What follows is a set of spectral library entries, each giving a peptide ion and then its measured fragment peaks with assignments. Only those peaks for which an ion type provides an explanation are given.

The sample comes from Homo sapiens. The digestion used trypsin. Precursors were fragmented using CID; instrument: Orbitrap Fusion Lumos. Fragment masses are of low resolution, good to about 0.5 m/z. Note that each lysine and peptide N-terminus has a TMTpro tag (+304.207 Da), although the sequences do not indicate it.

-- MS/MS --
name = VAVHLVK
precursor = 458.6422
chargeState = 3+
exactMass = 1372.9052
m/z                   relative abundance    annotation
356.13                1.000                 b4++
400.75                0.109                 y4++
404.14                0.011                 b1
412.77                0.750                 b5++
451.20                0.321                 y1
475.20                0.024                 b2
550.25                0.558                 y2
551.26                0.071                 y2 M+1
574.24                0.280                 b3
575.22                0.054                 b3 M+1
663.39                0.209                 y3
664.51                0.028                 y3 M+1
711.33                0.046                 b4
712.34                0.011                 b4 M+1
Estimated probability: 99%